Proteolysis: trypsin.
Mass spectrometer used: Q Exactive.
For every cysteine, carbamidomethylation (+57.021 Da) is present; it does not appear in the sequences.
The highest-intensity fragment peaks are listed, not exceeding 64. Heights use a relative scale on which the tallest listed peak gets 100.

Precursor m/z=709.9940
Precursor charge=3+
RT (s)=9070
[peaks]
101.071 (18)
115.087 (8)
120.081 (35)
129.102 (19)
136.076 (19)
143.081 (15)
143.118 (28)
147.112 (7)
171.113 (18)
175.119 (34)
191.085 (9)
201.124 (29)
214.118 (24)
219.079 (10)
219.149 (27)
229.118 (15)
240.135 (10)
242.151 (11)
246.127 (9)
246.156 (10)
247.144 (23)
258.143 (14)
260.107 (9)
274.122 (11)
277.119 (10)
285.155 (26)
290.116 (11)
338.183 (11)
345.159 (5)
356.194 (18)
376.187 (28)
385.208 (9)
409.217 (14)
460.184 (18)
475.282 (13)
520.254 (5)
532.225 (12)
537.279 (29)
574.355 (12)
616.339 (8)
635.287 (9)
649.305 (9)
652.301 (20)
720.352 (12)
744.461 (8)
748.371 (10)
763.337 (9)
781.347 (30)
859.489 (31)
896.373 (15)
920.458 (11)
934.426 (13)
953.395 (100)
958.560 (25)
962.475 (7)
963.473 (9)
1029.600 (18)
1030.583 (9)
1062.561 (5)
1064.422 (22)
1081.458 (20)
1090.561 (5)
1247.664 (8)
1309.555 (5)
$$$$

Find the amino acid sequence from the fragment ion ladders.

The precursor is at m/z 709.9940, its charge is 3+, and its neutral mass is 2126.960 Da.

y series, reading in from the C-terminus, initial value water plus a proton (19.018):
y1 175.119: +156.101 = R
y2 338.183: +163.064 = Y
y3 409.217: +71.034 = A
y4 537.279: +128.062 = Q
y5 652.301: +115.022 = D
y6 781.347: +129.046 = E
y7 896.373: +115.026 = D
y8 953.395: +57.022 = G
y9 1081.458: +128.063 = Q
y11 1309.555: +228.097 = perhaps D + L/I, or E + V, or M + P, or N + N (order unknown)
Step from the last y ion to MH+: 818.41 = an unresolved gap

b ladder as read from the N-terminus, with a proton (1.007) as the base:
b2 247.144: +246.137 = perhaps F + V (order unknown)
b3 376.187: +129.043 = E
b5 635.287: +259.100 = perhaps C(+57.02) + V, or M + Q (order unknown)
b6 748.371: +113.084 = L/I
b8 934.426: +186.055 = perhaps A + D, or E + G (order unknown)

Between the cleavages of b 748.371 and y 1309.555, by the precursor mass: 71.05 = A
Between the cleavages of b 934.426 and y 1309.555, by the precursor mass: 115.01 = D
Between the cleavages of b 934.426 and y 1081.458, by the precursor mass: 113.09 = L/I

So far the sequence reads <246.137>E<259.100>LADLQGDEDQAYR, with masses in place of the unread parts. Mass does not tell L from I, so L stands for either.

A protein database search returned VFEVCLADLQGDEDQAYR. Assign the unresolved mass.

- VF: calculated 246.137, observed 246.137
- VC[Carbamidomethyl]: calculated 259.099, observed 259.100
The peptide's calculated mass is 2126.958 Da.

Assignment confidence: firm
What each peak is:
| m/z | ion |
|---|---|
| 175.119 | y1 |
| 338.183 | y2 |
| 409.217 | y3 |
| 537.279 | y4 |
| 652.301 | y5 |
| 781.347 | y6 |
| 896.373 | y7 |
| 953.395 | y8 |
| 1081.458 | y9 |
| 1309.555 | y11 |
| 247.144 | b2 |
| 376.187 | b3 |
| 635.287 | b5 |
| 748.371 | b6 |
| 934.426 | b8 |
| 520.254 | y4-NH3 |
| 763.337 | y6-H2O |
| 1064.422 | y9-NH3 |
| 532.225 | y9-H2O^2+ |
| 219.149 | a2 |
| 201.124 | EV-CO internal |
| 229.118 | EV internal |
| 242.151 | LQ internal |
| 246.127 | CL-CO internal |
| 260.107 | VC internal |
| 274.122 | CL internal |
| 277.119 | FE internal |
| 345.159 | CLA internal |
| 460.184 | CLAD internal |
| 101.071 | immonium Q |
| 120.081 | immonium F |
| 136.076 | immonium Y |
Likely also present: GISMAVDAVVTNLK, charge 2, m/z 709.39; its peaks: y1 147.112, b2 171.113, b3 258.143, y5 574.355, y7 744.461, y8 859.489, y9 958.560, y10 1029.600, y12 1247.664